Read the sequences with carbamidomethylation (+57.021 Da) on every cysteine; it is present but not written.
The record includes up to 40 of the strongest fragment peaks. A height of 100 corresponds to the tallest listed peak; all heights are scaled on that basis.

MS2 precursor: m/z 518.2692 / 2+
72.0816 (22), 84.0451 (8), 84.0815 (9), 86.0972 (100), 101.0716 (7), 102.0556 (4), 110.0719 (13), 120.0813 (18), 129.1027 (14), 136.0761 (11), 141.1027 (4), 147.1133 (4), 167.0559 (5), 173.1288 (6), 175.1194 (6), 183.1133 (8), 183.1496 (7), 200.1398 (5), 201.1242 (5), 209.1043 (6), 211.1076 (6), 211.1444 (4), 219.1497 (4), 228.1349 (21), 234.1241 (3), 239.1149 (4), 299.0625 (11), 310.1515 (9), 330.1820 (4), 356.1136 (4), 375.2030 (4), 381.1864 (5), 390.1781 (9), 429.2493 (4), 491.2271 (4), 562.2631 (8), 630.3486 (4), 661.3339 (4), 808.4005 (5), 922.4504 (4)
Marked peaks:
m/z 72.0816: immonium V
m/z 86.0972: immonium L/I
m/z 110.0719: immonium H
m/z 120.0813: immonium F
m/z 136.0761: immonium Y
m/z 200.1398: a2
m/z 209.1043: int(HA)
m/z 211.1076: b2-17
m/z 228.1349: b2
m/z 239.1149: int(TH)
m/z 310.1515: int(ATH)
m/z 375.2030: b3
m/z 381.1864: int(ATHA)
m/z 390.1781: y3
m/z 491.2271: y4
m/z 562.2631: y5
m/z 661.3339: y6
m/z 808.4005: y7
m/z 922.4504: y8
Call: INFVATHAY [99%]
PTMs: none; Elemental formula: C49H70N12O13; Precursor error: +5.1 ppm; Bond coverage: 6 of 8; Order not shown by the fragments: H7-Y9

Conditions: Enzyme: trypsin. Data were collected on Q Exactive HF.